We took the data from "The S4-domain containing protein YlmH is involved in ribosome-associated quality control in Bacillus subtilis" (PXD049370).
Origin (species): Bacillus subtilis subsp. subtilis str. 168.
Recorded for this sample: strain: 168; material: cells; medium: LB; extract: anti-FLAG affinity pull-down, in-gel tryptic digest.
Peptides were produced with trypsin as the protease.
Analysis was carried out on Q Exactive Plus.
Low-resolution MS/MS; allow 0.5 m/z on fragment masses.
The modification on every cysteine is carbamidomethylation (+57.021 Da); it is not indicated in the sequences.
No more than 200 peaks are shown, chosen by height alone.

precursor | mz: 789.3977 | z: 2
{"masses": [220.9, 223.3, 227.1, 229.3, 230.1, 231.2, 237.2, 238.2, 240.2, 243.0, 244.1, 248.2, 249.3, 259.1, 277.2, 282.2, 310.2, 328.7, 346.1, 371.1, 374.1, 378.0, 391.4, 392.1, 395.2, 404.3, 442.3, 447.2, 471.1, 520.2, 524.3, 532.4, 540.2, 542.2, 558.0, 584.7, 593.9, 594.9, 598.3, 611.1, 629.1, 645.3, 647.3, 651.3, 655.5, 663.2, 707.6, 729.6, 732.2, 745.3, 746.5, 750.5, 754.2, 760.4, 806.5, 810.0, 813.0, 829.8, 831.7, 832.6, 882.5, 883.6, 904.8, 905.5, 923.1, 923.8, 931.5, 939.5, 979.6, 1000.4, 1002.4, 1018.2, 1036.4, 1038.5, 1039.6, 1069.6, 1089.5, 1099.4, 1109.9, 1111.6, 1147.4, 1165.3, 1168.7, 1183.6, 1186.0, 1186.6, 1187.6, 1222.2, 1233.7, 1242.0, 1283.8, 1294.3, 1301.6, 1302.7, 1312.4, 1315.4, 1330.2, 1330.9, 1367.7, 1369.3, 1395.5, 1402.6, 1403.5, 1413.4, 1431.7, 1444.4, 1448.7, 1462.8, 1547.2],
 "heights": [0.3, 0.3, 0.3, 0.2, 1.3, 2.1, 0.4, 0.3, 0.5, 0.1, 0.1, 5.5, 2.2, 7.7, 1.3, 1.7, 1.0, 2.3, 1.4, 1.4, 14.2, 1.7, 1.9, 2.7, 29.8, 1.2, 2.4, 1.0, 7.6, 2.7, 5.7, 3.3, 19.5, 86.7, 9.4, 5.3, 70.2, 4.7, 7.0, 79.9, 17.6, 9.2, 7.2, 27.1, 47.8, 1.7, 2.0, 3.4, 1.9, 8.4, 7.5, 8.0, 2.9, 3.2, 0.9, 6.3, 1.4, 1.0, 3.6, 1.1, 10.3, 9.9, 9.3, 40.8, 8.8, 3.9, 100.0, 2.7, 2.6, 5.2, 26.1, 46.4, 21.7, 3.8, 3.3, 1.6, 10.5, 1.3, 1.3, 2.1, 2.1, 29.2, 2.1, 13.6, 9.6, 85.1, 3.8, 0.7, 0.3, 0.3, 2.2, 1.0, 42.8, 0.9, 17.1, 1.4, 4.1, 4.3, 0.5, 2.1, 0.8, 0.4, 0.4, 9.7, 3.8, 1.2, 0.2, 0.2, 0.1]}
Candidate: EFDPSAYLLFFTK, almost certain, 99%
Molecular formula: C78H108N14O21
Calculated mass: 1576.7813 Da
Error: -0.3 ppm
Bond coverage: 9 of 12
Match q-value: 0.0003
Protein: DNA topoisomerase 4 subunit A (parC, Q45066)
Position in protein: 600-612
Taxon: Bacillus subtilis
Neutral mass: 1576.781 Da
Order taken from the database: E1-F2, Y7-L8, T12-K13
Interpreted peaks: y2-NH3 (231.2); y2 (248.2); b2-H2O (259.1); b3-H2O (374.1); b3 (392.1); y3 (395.2); b4-H2O (471.1); y4-H2O (524.3); y4 (542.2); b5-H2O (558.0); y10++ (593.9); b6-H2O (629.1); b6 (647.3); y11++ (651.3); y5 (655.5); y6-H2O (750.5); b8-H2O (905.5); b8 (923.1); y7 (931.5); y8 (1002.4); b9 (1036.4); y9 (1089.5); b10-H2O (1165.3); y10-H2O (1168.7); b10 (1183.6); y10 (1186.6); y10 13C (1187.6); y11-H2O (1283.8); y11 (1301.6); y11 13C (1302.7)